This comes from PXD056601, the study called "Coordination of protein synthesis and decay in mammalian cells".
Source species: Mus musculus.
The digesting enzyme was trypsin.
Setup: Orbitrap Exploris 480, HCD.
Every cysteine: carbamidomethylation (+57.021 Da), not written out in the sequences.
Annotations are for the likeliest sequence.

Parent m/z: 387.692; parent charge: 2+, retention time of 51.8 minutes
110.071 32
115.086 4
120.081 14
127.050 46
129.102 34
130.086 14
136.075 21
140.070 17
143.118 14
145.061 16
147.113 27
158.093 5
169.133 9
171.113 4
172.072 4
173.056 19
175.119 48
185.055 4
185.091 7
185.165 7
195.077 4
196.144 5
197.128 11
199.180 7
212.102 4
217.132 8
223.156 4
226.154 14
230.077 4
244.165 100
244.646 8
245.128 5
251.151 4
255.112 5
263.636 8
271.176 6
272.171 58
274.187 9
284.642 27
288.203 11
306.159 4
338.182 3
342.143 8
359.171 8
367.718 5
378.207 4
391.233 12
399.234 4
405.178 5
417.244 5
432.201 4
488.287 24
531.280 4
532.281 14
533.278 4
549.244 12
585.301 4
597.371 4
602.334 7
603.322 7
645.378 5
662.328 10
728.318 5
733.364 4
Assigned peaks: {"147.113": "y1 +K", "244.165": "y2 +P", "391.233": "y3 +F", "488.287": "y4 +P", "244.646": "y4²⁺", "602.334": "y5 +N", "173.056": "b2 +GD", "129.102": "y1-H2O", "130.086": "y1-NH3", "226.154": "y2-H2O", "585.301": "y5-NH3", "145.061": "a2", "359.171": "NPF internal", "120.081": "imm(F)"}
Possible identities: {"GDNPFPK": "very high, 99%"}
Chemical formula: C35H51N9O11 | Monoisotopic mass: 773.3708 Da | Matched intensity: 37% | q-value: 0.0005 | Protein match: Aldo-keto reductase family 1 member A1 (Akr1a1, Q9JII6) | Protein positions: 121-127 | Taxon: Mus musculus | Neutral mass: 773.369 Da